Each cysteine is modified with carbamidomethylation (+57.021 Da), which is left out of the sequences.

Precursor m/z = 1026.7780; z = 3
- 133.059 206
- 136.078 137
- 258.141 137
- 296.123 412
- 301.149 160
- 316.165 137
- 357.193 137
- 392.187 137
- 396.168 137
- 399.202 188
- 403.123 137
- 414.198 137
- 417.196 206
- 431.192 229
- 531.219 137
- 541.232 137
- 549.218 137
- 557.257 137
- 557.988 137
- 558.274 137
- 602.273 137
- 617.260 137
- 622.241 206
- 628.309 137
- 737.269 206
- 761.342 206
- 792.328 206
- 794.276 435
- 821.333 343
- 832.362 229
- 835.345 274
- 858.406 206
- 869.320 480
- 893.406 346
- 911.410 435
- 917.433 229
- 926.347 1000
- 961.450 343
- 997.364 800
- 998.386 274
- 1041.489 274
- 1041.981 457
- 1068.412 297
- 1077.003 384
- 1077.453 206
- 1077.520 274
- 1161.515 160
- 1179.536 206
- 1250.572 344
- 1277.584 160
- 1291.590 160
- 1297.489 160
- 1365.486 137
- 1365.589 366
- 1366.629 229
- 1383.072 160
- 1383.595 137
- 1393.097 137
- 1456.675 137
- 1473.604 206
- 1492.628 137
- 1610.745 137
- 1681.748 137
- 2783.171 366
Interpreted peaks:
133.06: y1 +N
296.12: y2 +Y
869.32: y7
926.35: y8 +G
997.36: y9 +A
1068.41: y10 +A
821.33: b9
1179.54: b13
1250.57: b14 +A
1365.59: b15 +D
2783.17: b30
392.19: y3-NH3
622.24: y5-NH3
737.27: y6-NH3
531.22: b5-H2O
1161.52: b13-H2O
301.15: int SAAA
316.17: int PFA
431.19: int ADPF
136.08: imm(Y)
Sequence: FENSAGSGATTGVADPFATSAAAAGDDDDLYN
Probability correct: 90%
Other possibilities: none in contention
Modified residues: none
Matched intensity: 41%
Precursor neutral mass: 3077.312 Da

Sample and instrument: Taxonomy: Arabidopsis thaliana. Protein cleavage by trypsin. Mass spectrometer used: TripleTOF 5600.